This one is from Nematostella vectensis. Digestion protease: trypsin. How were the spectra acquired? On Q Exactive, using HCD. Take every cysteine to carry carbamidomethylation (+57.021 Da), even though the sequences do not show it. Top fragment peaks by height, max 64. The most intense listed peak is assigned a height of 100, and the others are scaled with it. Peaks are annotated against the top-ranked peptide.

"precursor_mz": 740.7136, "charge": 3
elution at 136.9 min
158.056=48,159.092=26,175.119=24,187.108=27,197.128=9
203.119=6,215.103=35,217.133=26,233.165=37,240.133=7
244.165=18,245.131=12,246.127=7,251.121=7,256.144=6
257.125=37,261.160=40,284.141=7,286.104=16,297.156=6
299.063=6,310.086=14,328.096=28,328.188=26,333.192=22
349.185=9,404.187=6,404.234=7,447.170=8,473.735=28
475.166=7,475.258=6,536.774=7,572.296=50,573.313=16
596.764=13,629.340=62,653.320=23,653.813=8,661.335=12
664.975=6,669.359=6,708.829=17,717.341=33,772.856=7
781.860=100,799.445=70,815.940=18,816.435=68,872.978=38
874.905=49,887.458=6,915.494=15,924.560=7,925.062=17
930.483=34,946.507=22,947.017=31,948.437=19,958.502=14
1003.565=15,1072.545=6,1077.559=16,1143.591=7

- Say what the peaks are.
  y2 +WK (333.192), y3 +A (404.234), y6 +GPA (629.340), y8 +GL (799.445), y9 +M (930.483), y10 +F (1077.559), b1 +(+43.01)-N (158.056), b2 +V (257.125), b3 +F (404.187), b5 +KE (661.335), b8 +PSL (958.502), b9 +N (1072.545), b9(2+) (536.774), b10 +A (1143.591), b10(2+) (572.296), int(PAA) (240.133), int(GPAA) (297.156), imm. W (159.092)

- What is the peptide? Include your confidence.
  (+43.01)-NVFKEPSLNAFMGLGPAAWK (probable)

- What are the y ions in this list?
  y2, y3, y6, y8, y9 and y10.

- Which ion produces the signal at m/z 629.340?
  Ion: y6. m/z: 629.340. Corresponds to the last 6 residues (GPAAWK), charge 1+.